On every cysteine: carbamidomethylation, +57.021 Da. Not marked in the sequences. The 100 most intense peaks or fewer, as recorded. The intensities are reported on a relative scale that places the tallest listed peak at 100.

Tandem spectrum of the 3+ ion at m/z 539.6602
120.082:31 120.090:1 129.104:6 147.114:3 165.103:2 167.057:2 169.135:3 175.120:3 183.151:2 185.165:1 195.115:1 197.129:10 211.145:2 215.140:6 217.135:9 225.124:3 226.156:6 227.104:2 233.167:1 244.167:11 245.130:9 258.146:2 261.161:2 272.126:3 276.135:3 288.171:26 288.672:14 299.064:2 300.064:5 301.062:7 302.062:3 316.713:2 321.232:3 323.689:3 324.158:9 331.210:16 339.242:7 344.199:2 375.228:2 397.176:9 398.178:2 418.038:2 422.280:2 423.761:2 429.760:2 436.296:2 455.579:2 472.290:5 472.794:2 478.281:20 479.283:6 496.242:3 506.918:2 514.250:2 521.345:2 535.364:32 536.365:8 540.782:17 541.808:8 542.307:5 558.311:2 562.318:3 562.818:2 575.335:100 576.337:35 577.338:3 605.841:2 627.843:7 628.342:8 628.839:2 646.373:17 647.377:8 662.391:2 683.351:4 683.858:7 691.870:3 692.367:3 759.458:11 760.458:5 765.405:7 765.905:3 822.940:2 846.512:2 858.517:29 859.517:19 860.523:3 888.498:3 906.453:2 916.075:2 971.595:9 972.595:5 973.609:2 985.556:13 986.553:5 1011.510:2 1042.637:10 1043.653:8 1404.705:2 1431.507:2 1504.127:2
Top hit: KPLPVPPELAPFVGR
Match confidence: 0.99
Alternatives: none
Modifications: none
Precursor error: +8.5 ppm
Matched intensity: 73%
Cleavages seen: 12 of 14
From protein: BAR/IMD domain-containing adapter protein 2 (BAIAP2, Q9UQB8)
Protein positions: 275-289
Species: Homo sapiens
Precursor neutral mass: 1615.959 Da
Stretches of unproven order: K1-P2, V13-G14
Assigned peaks:
120.082: immonium F
169.135: int PV-CO
175.120: y1
183.151: int PL-CO
195.115: int PP
197.129: int PV
211.145: int PL
217.135: int PF-CO
226.156: b2
227.104: int PE
245.130: int PF
288.171: y5^2+
288.672: y5^2+ 13C
316.713: b6^2+
321.232: b3-H2O
323.689: y6^2+
324.158: int PPE
331.210: y3
339.242: b3
344.199: int PFV
429.760: b8^2+
436.296: b4
478.281: y4
479.283: y4 13C
535.364: b5
536.365: b5 13C
541.808: y10^2+
542.307: y10^2+ 13C
558.311: y5-NH3
575.335: y5
576.337: y5 13C
577.338: y5 13C2
646.373: y6
647.377: y6 13C
759.458: y7
760.458: y7 13C
858.517: b8
859.517: b8 13C
860.523: b8 13C2
888.498: y8
971.595: b9
972.595: b9 13C
985.556: y9
986.553: y9 13C
1042.637: b10

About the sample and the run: Taxon: Homo sapiens. Fragmented using HCD.